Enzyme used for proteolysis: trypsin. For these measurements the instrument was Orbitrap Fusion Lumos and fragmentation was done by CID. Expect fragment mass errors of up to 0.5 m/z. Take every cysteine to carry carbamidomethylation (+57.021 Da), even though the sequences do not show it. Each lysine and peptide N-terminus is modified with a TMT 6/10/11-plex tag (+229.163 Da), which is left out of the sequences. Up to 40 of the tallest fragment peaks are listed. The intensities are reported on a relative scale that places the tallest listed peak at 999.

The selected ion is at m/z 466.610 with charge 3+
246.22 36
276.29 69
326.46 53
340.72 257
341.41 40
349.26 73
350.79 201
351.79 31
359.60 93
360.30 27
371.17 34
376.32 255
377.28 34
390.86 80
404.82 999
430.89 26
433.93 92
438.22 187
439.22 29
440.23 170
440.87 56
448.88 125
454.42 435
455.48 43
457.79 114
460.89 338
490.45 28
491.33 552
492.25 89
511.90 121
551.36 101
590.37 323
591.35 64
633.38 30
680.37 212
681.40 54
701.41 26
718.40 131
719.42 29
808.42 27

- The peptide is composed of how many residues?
  It has 8 residues.

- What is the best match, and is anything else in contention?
  - AHLEQVDK (0.99)

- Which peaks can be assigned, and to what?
  y(2)²⁺ 246.22; b(3)²⁺ 276.29; b(4)²⁺ 340.72; y(4)-H2O²⁺ 350.79; y(4)²⁺ 359.60; y(1) 376.32; y(1) iso1 377.28; b(5)²⁺ 404.82; b(2) 438.22; b(2) iso1 439.22; b(6)²⁺ 454.42; precursor-H2O³⁺ 460.89; y(2) 491.33; y(2) iso1 492.25; b(7)²⁺ 511.90; b(3) 551.36; y(3) 590.37; y(3) iso1 591.35; b(4) 680.37; b(4) iso1 681.40; y(4)-NH3 701.41; y(4) 718.40; y(4) iso1 719.42; b(5) 808.42

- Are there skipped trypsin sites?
  There are none.

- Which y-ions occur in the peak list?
  y1, y2, y3 and y4.